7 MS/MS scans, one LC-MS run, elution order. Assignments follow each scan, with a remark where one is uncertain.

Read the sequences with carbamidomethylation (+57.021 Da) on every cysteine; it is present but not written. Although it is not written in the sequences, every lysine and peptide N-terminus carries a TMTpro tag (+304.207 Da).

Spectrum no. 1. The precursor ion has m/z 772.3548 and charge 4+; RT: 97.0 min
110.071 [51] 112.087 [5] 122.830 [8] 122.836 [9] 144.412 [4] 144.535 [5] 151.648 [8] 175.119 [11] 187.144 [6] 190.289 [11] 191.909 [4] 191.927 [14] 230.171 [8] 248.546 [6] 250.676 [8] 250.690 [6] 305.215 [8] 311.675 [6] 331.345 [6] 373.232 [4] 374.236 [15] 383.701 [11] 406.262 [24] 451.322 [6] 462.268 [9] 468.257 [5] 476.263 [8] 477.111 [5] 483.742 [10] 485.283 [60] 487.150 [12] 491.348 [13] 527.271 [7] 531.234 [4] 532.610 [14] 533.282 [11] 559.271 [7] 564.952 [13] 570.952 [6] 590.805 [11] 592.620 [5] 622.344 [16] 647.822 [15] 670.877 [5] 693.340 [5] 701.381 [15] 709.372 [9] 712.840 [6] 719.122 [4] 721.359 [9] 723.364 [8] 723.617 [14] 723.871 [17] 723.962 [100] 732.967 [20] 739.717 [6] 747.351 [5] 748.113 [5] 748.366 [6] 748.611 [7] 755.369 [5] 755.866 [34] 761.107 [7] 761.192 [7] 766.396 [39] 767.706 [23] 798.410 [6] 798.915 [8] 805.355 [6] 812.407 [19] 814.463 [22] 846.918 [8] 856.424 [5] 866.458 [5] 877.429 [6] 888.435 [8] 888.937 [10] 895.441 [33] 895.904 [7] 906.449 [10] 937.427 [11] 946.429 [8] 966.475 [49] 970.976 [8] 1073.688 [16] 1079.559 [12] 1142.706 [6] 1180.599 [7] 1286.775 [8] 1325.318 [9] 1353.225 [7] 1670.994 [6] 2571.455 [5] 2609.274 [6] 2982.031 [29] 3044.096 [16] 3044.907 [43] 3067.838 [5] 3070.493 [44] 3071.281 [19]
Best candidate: TPS[Phospho]ELHNDNFSLS[Phospho]TIAEGSHPNVR [0.45]; TPS[Phospho]ELHNDNFS[Phospho]LSTIAEGSHPNVR [0.40]; TPS[Phospho]ELHNDNFSLST[Phospho]IAEGSHPNVR [0.10]
The peaks do not settle the modification site.
What each peak is for the leading candidate:
ion	m/z
y4	485.283
H immonium	110.071
y9	966.475
y7	766.396
y8	895.441
b1	406.262
b5-H3PO4	814.463
y5	622.344
b9-H3PO4²⁺	647.822
b4-H3PO4	701.381
y10	1079.559
y1	175.119
y7²⁺	383.701
b7-H3PO4²⁺	533.282
y11²⁺	590.805
y9²⁺	483.742
y6	709.372
b10-H3PO4²⁺	721.359
b6-H3PO4²⁺	476.263
whole tag	305.215
y15-H3PO4²⁺	798.915
y11	1180.599
y5²⁺	311.675
y8-H2O	877.429
y4-NH3	468.257
R-NH3 immonium	112.087

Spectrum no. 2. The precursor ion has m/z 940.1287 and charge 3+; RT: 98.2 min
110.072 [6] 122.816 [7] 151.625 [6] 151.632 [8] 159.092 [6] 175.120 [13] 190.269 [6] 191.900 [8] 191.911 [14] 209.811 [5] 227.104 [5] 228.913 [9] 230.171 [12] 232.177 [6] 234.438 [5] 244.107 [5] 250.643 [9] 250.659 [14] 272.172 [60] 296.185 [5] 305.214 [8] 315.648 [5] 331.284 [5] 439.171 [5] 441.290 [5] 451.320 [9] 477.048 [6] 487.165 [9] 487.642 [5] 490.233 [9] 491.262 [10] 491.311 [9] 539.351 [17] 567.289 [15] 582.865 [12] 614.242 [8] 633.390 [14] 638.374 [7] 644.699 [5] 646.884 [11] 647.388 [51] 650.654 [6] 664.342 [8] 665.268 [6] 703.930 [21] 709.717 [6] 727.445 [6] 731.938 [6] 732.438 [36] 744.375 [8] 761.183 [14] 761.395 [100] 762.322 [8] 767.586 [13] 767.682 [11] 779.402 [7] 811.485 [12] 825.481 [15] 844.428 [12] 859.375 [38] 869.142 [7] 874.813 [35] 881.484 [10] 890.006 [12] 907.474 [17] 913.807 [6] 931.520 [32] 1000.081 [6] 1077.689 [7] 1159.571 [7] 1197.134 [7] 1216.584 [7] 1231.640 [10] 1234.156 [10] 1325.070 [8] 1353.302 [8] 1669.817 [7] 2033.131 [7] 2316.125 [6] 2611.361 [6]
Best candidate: KGSPVSEIGWET[Phospho]PPPES[Phospho]PR [0.99]
Modified residues: phosphorylation on T12 and phosphorylation on S17 | Precursor error: +0.2 ppm
What each peak is:
ion	m/z
y7-H3PO4	761.395
y2	272.172
b7²⁺	647.388
y7	859.375
b9²⁺	732.438
b12-H3PO4²⁺	931.520
b8²⁺	703.930
b5²⁺	539.351
p-H3PO4³⁺	907.474
y5-H3PO4	567.289
b10²⁺	825.481
y1	175.120
b11²⁺	890.006
b6²⁺	582.865
b11-NH3²⁺	881.484
whole tag	305.214
y6	762.322
y6-H3PO4	664.342
b5	1077.689
y5	665.268
W immonium	159.092
b3²⁺	441.290
internal-PE	227.104
y3	439.171
internal-GW	244.107

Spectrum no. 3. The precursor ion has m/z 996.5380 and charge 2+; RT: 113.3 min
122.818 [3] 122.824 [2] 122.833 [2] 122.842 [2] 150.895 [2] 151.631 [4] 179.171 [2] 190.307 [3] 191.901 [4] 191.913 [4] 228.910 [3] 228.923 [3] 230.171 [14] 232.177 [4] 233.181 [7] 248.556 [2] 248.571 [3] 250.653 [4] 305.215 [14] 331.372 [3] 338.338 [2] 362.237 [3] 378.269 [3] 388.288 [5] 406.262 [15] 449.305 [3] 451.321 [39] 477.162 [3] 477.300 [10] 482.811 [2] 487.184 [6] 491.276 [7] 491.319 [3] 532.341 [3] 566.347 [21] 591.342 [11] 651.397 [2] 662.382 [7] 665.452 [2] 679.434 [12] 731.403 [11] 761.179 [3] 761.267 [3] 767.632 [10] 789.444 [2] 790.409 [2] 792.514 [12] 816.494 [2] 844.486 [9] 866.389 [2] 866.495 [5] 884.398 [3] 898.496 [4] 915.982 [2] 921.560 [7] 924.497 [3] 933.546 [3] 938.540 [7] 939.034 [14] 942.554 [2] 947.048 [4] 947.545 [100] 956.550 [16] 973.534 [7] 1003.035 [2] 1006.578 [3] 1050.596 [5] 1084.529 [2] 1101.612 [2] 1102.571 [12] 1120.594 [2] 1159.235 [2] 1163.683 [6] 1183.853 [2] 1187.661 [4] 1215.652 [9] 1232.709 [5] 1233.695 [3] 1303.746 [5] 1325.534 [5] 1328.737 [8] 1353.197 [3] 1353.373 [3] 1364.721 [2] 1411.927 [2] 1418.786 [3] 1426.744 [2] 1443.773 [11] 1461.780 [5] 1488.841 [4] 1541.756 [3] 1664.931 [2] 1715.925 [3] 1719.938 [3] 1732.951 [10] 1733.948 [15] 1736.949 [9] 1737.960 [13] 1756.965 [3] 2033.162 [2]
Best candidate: TANAS[Phospho]LEEIIDK [0.99]
Modified residues: phosphorylation on S5 | Precursor error: +7.1 ppm
What each peak is:
ion	m/z
p-H3PO4²⁺	947.545
y1	451.321
y2	566.347
b1	406.262
whole tag	305.215
b8-H3PO4	1102.571
y3	679.434
y4	792.514
b11-H3PO4	1443.773
b3	591.342
b5-H3PO4	731.403
b2	477.300
b6-H3PO4	844.486
b9-H3PO4	1215.652
b10-H3PO4	1328.737
y5	921.560
b7-H3PO4	973.534
b4	662.382
y7	1163.683
y9-H3PO4	1303.746
y8-H3PO4	1232.709
y6	1050.596
y11-H3PO4	1488.841
a2	449.305
a1	378.269
b11	1541.756

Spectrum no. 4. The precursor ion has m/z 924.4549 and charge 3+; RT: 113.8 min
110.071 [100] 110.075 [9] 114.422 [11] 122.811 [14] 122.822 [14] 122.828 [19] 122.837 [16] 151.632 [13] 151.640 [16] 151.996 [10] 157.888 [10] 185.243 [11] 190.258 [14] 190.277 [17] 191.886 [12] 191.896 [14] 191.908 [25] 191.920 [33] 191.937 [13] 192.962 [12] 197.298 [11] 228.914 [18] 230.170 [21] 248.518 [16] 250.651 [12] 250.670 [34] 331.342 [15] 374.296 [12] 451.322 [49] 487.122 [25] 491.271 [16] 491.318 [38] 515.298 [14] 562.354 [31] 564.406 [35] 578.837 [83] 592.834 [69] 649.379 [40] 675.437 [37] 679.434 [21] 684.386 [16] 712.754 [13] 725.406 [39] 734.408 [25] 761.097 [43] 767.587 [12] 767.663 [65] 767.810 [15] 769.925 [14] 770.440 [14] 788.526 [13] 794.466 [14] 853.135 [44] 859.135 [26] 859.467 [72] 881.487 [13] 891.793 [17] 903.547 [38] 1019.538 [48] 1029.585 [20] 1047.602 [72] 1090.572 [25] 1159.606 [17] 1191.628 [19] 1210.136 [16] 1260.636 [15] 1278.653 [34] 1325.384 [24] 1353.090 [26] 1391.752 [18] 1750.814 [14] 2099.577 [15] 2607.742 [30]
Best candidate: GSIILDSGHLST[Phospho]ASS[Phospho]SDDLK [0.30]; GSIILDSGHLS[Phospho]TASS[Phospho]SDDLK [0.25]; GSIILDSGHLST[Phospho]AS[Phospho]SSDDLK [0.20]; GSIILDSGHLS[Phospho]TAS[Phospho]SSDDLK [0.15]
The peaks do not settle the modification site.
What each peak is for the leading candidate:
ion	m/z
H immonium	110.071
b8	1047.602
b9²⁺	592.834
y1	451.322
b10²⁺	649.379
b6	903.547
b4	675.437
y2	564.406
b3	562.354
b12-H3PO4²⁺	734.408
y3	679.434
b8-H2O	1029.585
p-H3PO4³⁺	891.793
b13-H3PO4²⁺	769.925
y4	794.466
y5	881.487
b5	788.526

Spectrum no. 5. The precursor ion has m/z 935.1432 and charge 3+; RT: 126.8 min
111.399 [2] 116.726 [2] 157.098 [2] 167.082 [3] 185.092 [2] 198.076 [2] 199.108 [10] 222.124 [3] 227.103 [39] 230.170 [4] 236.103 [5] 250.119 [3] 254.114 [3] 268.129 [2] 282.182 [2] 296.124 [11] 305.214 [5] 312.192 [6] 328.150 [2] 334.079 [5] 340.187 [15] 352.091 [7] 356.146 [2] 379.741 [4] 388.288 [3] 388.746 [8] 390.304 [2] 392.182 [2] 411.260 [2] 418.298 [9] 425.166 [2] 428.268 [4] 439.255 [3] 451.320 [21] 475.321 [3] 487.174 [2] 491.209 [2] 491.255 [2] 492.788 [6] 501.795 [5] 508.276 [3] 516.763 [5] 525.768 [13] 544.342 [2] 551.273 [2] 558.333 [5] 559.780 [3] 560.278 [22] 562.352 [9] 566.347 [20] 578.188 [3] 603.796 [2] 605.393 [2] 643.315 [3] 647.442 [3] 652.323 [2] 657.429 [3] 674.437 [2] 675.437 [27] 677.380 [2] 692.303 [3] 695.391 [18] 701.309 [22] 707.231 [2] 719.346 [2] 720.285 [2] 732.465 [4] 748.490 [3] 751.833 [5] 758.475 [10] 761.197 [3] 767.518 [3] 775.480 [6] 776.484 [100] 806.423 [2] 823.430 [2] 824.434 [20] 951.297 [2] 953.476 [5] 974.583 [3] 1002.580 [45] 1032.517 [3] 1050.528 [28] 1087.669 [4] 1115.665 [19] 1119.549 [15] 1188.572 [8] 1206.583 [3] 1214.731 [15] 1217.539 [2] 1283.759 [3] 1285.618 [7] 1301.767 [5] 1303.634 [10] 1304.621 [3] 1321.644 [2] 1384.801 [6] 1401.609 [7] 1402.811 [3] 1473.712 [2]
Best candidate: LGSLTPEIVSTPSS[Phospho]PEEEDK [0.95]
Modified residues: phosphorylation on S14 | Precursor error: +0.2 ppm
What each peak is:
ion	m/z
b5	776.484
b7	1002.580
internal-PE	227.103
y6	1050.528
b4	675.437
y9²⁺	701.309
y7-H3PO4²⁺	560.278
y1	451.320
y4	824.434
y2	566.347
b8	1115.665
y3	695.391
b9	1214.731
internal-PEI	340.187
y7-H3PO4	1119.549
y6²⁺	525.768
b5-H2O	758.475
internal-TP	199.108
y9-H3PO4	1303.634
b3	562.352
b1	418.298
y9	1401.609
internal-PSS[Phospho]	352.091
internal-LTP	312.192
b11-H2O	1384.801
whole tag	305.214
internal-PSS[Phospho]-H2O	334.079
b10	1301.767
y10²⁺	751.833
y5	953.476
y6-H2O²⁺	516.763
a8	1087.669
b4-H2O	657.429
a7	974.583
a4	647.442
a5	748.490
internal-PEIV	439.255
b10-H2O	1283.759
internal-PS-H2O	167.082
b2	475.321
internal-PSS[Phospho]PE	578.188
y9-H2O²⁺	692.303
y8-H3PO4	1206.583
y6-H2O	1032.517
b11	1402.811
y4-H2O	806.423
y9-H3PO4²⁺	652.323
y3-H2O	677.380
internal-TPE	328.150
internal-PSS[Phospho]PEE	707.231
y8-H3PO4²⁺	603.796
internal-PS-CO	157.098
b3-H2O	544.342
internal-PEE	356.146
internal-PS	185.092
a1	390.304

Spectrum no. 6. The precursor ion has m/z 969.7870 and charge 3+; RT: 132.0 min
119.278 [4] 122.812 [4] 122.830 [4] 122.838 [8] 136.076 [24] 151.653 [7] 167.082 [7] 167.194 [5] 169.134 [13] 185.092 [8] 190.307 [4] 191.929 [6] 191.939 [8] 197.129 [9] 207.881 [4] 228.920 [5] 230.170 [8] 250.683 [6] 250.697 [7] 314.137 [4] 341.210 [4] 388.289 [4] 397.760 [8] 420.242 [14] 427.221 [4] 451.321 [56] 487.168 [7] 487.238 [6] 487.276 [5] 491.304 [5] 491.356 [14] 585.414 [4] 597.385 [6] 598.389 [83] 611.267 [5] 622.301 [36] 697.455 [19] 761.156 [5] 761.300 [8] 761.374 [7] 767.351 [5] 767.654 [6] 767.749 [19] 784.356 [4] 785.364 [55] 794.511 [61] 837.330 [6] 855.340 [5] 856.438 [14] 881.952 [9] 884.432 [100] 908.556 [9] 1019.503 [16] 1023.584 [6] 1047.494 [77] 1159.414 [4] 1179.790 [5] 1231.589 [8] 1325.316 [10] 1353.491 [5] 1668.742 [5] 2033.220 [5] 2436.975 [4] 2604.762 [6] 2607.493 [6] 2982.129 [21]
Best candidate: DSDYVYPSLES[Phospho]DEDNPVFK [0.90]; DSDYVYPS[Phospho]LESDEDNPVFK [0.10]
The peaks do not settle the modification site.
Modified residues: phosphorylation on S11 | Precursor error: -0.2 ppm
What each peak is for the leading candidate:
ion	m/z
b5	884.432
y2	598.389
b6	1047.494
y4	794.511
y1	451.321
b4	785.364
b3	622.301
Y immonium	136.076
y3	697.455
a6	1019.503
a5	856.438
b1	420.242
internal-PV-CO	169.134
internal-PV	197.129
y13-H3PO4²⁺	881.952
y5	908.556
b8	1231.589
y4²⁺	397.760
internal-PS	185.092
internal-PS-H2O	167.082
y6	1023.584
b4-H2O	767.351
internal-PSLE	427.221

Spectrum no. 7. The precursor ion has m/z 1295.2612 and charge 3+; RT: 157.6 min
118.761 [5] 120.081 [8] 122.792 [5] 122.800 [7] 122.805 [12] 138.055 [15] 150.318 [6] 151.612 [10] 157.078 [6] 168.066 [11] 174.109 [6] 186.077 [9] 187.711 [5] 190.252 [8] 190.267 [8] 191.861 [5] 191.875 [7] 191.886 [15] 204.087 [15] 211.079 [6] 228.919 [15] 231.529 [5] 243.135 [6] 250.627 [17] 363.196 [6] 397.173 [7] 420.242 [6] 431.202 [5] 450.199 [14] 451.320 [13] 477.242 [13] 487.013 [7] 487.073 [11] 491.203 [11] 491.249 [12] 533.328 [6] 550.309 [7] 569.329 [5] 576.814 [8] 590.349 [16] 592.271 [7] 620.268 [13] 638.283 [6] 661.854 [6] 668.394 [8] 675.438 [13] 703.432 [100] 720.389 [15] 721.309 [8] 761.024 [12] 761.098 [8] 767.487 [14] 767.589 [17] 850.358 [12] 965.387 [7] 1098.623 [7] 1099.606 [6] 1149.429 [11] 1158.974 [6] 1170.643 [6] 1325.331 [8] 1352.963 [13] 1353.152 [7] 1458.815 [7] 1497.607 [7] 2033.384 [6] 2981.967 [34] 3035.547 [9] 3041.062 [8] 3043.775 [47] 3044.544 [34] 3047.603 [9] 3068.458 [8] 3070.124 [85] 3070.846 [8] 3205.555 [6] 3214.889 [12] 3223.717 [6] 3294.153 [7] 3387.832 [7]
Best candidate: DLGLPPDSAS[Phospho]TVLSSELESSSFIDSDEEDNTSR [0.50]; DLGLPPDSAST[Phospho]VLSSELESSSFIDSDEEDNTSR [0.20]; DLGLPPDSASTVLSSELESSSFIDS[Phospho]DEEDNTSR [0.05]
The peaks do not settle the modification site.
What each peak is for the leading candidate:
ion	m/z
b4	703.432
b3	590.349
y4	477.242
a4	675.438
y7	850.358
y10-H2O	1149.429
F immonium	120.081
y6	721.309
internal-PPDS	397.173
y13-NH3	1497.607
y5	592.271
y8	965.387
b9	1170.643
y3	363.196
b8	1099.606
b2	533.328
b1	420.242

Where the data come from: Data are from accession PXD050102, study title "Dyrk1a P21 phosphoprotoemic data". Source species: Mus musculus. The sample: material: whole brain; time: postnatal day 21; extract: phosphopeptide immunoaffinity enrichment. Digest: trypsin. For these measurements the instrument was Orbitrap Fusion and fragmentation was done by HCD.